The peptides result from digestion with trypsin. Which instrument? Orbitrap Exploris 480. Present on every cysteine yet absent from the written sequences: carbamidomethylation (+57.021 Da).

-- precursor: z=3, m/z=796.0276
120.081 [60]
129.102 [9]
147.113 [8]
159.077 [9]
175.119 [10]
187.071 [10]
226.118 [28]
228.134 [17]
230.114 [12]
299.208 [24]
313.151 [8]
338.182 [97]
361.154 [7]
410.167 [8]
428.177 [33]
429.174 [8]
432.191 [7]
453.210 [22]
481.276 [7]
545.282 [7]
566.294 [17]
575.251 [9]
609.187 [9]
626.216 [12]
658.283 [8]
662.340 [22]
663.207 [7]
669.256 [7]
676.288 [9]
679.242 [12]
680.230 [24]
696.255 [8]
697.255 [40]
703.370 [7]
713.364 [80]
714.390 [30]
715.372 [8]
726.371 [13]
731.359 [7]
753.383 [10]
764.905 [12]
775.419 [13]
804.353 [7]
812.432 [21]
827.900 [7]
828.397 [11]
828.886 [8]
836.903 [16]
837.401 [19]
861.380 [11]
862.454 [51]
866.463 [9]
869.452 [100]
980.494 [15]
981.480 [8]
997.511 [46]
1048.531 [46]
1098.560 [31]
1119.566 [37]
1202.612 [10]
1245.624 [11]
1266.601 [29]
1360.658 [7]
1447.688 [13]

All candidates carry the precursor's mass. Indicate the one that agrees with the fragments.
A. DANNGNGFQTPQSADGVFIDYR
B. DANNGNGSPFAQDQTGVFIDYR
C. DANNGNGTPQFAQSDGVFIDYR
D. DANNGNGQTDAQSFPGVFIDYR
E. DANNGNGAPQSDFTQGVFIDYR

E, which is DANNGNGAPQSDFTQGVFIDYR. Per candidate, the matched b and y ions number 8 for A, 9 for B, 8 for C, 8 for D and 14 for E.

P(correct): 0.99
Explained peaks:
* 175.119 = y1
* 338.182 = y2
* 453.210 = y3
* 566.294 = y4
* 713.364 = y5
* 812.432 = y6
* 869.452 = y7
* 997.511 = y8
* 1098.560 = y9
* 1245.624 = y10
* 1360.658 = y11
* 1447.688 = y12
* 836.903 = y14++
* 187.071 = b2
* 980.494 = y8-NH3
* 827.900 = y14-H2O++
* 828.397 = y14-NH3++
* 626.216 = b7-NH3
* 697.255 = b8-NH3
* 159.077 = a2
* 226.118 = PQ internal
* 230.114 = TQ internal
* 313.151 = PQS internal
* 428.177 = PQSD internal
* 575.251 = PQSDF internal
* 120.081 = imm. F
* 837.401 = y14++ 13C
Likely also present: LGGVM[Oxidation]AWSLGEDTLK (2+), giving y1 147.113, b3 228.134, y6 662.340, b7 731.359, y7 775.419, y8 862.454, y9 1048.531, y10 1119.566, y11 1266.601